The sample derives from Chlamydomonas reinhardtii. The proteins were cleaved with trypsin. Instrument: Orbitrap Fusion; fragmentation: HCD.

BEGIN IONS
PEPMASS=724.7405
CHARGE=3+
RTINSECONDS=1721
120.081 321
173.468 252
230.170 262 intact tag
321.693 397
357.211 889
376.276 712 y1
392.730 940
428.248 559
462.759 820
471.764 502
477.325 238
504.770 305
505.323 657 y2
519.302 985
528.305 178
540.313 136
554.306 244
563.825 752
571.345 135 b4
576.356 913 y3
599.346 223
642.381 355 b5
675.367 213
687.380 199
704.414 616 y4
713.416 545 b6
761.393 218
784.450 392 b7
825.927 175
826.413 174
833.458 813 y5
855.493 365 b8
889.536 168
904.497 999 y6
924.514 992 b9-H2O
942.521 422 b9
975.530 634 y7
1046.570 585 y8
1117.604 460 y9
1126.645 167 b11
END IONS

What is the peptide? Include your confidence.
[+229.1629]-AAQAAAAASIAAAAEQAEK[+229.1629]
P(correct): 99%

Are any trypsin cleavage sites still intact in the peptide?
Missed sites: 0.

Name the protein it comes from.
Uncharacterized protein (CHLRE_12g525150v5, A0A2K3D4C3), residues 194 to 212.